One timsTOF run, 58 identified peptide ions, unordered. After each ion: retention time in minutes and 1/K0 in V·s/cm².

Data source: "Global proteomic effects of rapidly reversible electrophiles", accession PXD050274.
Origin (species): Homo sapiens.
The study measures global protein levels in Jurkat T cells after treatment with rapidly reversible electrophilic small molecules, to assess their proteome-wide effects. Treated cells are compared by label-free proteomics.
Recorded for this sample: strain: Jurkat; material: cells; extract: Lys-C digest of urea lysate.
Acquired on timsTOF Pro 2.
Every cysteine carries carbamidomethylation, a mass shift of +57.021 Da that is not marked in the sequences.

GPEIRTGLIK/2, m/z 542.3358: 23.7 min, 1/K0 0.882
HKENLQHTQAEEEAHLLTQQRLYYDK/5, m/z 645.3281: 26.0 min, 1/K0 0.909
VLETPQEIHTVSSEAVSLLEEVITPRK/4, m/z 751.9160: 53.0 min, 1/K0 0.988
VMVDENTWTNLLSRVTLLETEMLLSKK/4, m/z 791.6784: 55.8 min, 1/K0 1.000
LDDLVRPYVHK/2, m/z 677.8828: 24.4 min, 1/K0 0.998
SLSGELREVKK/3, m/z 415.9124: 19.6 min, 1/K0 0.711
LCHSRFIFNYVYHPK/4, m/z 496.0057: 28.6 min, 1/K0 0.790
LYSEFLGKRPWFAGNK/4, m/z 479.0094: 33.6 min, 1/K0 0.818
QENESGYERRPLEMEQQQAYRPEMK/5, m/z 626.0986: 24.1 min, 1/K0 0.925
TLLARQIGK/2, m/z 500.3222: 21.1 min, 1/K0 0.874
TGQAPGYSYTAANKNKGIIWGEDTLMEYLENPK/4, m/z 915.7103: 43.1 min, 1/K0 1.121
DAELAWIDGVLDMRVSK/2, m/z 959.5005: 47.4 min, 1/K0 1.201
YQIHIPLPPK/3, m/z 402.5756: 31.8 min, 1/K0 0.714
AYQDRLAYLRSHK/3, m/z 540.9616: 21.2 min, 1/K0 0.837
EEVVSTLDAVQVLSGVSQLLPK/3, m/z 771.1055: 55.8 min, 1/K0 1.010
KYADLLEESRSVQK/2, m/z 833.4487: 24.6 min, 1/K0 1.116
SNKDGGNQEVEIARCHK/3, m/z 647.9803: 14.4 min, 1/K0 0.890
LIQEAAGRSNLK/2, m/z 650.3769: 18.5 min, 1/K0 0.984
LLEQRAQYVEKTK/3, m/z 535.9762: 18.7 min, 1/K0 0.841
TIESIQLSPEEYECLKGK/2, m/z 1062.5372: 32.9 min, 1/K0 1.225
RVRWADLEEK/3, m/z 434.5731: 22.6 min, 1/K0 0.790
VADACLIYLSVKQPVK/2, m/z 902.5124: 33.8 min, 1/K0 1.158
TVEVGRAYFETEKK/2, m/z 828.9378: 22.8 min, 1/K0 1.101
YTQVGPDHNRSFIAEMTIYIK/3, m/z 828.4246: 38.3 min, 1/K0 0.965
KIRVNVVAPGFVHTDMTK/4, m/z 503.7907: 27.8 min, 1/K0 0.875
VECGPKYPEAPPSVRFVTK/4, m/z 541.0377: 27.5 min, 1/K0 0.835
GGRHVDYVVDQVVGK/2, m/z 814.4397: 24.7 min, 1/K0 1.056
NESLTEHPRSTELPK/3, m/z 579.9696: 19.3 min, 1/K0 0.927
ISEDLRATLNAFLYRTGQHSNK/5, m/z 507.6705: 38.5 min, 1/K0 0.813
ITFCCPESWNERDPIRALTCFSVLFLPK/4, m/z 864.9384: 52.8 min, 1/K0 1.021
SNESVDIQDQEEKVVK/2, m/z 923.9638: 24.2 min, 1/K0 1.121
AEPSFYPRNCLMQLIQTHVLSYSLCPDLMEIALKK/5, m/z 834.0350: 50.7 min, 1/K0 1.030
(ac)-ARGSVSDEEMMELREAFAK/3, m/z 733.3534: 37.7 min, 1/K0 0.964
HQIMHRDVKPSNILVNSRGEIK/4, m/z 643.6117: 21.6 min, 1/K0 0.936
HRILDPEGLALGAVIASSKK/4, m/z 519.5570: 34.6 min, 1/K0 0.852
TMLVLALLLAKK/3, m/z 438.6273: 47.0 min, 1/K0 0.775
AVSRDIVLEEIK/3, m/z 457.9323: 29.3 min, 1/K0 0.744
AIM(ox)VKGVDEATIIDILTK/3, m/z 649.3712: 44.5 min, 1/K0 0.839
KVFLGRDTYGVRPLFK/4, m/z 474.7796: 28.8 min, 1/K0 0.840
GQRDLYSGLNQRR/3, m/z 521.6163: 23.8 min, 1/K0 0.852
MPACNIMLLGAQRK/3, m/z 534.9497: 31.2 min, 1/K0 0.846
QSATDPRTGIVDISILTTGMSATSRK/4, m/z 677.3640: 38.7 min, 1/K0 0.995
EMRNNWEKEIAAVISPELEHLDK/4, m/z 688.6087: 43.7 min, 1/K0 0.967
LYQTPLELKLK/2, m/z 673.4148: 32.2 min, 1/K0 1.026
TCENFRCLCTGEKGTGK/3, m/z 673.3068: 19.7 min, 1/K0 0.916
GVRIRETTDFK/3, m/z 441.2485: 19.3 min, 1/K0 0.763
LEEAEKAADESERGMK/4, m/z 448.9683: 17.9 min, 1/K0 0.803
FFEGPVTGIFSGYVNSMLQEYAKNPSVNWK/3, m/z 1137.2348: 54.2 min, 1/K0 1.092
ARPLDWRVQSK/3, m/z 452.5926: 21.7 min, 1/K0 0.762
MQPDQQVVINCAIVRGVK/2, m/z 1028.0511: 31.5 min, 1/K0 1.231
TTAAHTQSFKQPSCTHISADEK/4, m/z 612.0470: 17.9 min, 1/K0 0.889
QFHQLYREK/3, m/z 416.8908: 16.6 min, 1/K0 0.720
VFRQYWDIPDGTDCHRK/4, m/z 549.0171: 27.0 min, 1/K0 0.837
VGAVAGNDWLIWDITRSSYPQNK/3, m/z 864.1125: 43.8 min, 1/K0 1.060
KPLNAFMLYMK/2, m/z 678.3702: 35.7 min, 1/K0 1.020
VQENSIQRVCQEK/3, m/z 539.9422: 18.1 min, 1/K0 0.823
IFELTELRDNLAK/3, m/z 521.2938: 36.8 min, 1/K0 0.848
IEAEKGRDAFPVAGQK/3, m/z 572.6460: 20.3 min, 1/K0 0.860